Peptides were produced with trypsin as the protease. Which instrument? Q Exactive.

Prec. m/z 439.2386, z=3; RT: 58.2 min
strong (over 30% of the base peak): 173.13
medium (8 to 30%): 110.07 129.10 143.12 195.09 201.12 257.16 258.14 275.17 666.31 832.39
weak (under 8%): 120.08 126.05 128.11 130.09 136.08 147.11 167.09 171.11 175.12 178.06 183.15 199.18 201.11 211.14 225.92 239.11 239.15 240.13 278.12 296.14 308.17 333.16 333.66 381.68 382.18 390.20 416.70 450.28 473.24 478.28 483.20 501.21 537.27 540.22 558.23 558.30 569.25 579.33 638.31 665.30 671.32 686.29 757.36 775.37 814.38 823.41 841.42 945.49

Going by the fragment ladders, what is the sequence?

Converting the precursor at m/z 439.2386 (3+) to neutral mass gives 1314.694 Da.

y series, reading in from the C-terminus, initial value water plus a proton (19.018):
y1 147.11: +128.09 = K
y2 275.17: +128.06 = Q
y3 390.20: +115.03 = D
y4 537.27: +147.07 = F
y5 638.31: +101.04 = T
y6 775.37: +137.06 = H
y7 832.39: +57.02 = G
Subtract the last y ion from the whole peptide (MH+): 483.31 = an unassigned stretch

In the b series, reading runs from the N-terminus and begins at a proton (1.007):
b2 201.12: +200.11 = tentatively L/I + S, or T + V, order unknown
b3 258.14: +57.02 = G

Between the cleavages of b 258.14 and y 832.39, by the precursor mass: 226.18 = a gap consistent with L/I + L/I

That gives {200.11}G{226.18}GHTFDQK; these steps do not settle the rest.

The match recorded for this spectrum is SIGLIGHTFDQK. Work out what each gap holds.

SI weighs 200.116, for the gap of 200.11.
LI weighs 226.168, for the gap of 226.18.
Calculated mass 1314.693 Da; observed 1314.694 Da.

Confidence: 0.99
Peaks accounted for: 110.07 is Imm-H; 120.08 is Imm-F; 129.10 is y1-H2O; 130.09 is y1-NH3; 143.12 is int(IG-CO); 147.11 is y1; 167.09 is int(GH-CO); 171.11 is int(IG); 173.13 is a2; 195.09 is int(GH); 201.12 is b2; 239.11 is int(HT); 240.13 is b3-H2O; 257.16 is y2-H2O; 258.14 is b3; 275.17 is y2; 278.12 is int(GHT-H2O); 296.14 is int(GHT); 308.17 is int(IGH); 390.20 is y3; 416.70 is y7++; 473.24 is y8++; 501.21 is int(HTFD); 537.27 is y4; 638.31 is y5; 757.36 is y6-H2O; 775.37 is y6; 814.38 is y7-H2O; 832.39 is y7